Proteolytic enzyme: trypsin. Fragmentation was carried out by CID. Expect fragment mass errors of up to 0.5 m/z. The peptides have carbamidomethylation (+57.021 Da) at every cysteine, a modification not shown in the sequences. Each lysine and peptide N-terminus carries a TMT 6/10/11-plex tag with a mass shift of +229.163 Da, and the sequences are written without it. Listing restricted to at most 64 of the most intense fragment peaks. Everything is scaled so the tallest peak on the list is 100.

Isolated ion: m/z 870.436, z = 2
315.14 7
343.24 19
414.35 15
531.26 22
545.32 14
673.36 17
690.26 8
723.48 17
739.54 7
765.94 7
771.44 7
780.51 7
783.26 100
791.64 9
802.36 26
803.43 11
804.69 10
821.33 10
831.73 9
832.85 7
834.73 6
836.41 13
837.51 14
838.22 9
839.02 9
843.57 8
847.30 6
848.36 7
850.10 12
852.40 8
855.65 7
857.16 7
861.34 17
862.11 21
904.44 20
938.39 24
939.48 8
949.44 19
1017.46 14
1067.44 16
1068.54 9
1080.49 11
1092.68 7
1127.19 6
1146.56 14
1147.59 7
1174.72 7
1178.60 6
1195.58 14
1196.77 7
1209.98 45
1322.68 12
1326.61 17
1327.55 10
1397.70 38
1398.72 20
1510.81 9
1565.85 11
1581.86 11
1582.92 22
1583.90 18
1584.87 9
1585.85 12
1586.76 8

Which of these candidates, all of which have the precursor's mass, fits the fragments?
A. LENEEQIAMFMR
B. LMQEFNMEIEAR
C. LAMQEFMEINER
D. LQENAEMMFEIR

C, peptide LAMQEFMEINER.

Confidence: 0.99
Fragment annotation:
1397.70 y11
802.36 b5
938.39 y7
531.26 y4
1398.72 y11 M+1
949.44 b6
343.24 b1
861.34 precursor-H2O^2
673.36 b4
1326.61 y10
1067.44 y8
414.35 b2
1195.58 y9
545.32 b3
1322.68 b9
1565.85 b11
1080.49 b7
803.43 b5 M+1
1327.55 y10 M+1
1068.54 y8 M+1
690.26 y11-H2O^2
939.48 y7 M+1
1196.77 y9 M+1
315.14 a1
1178.60 y9-NH3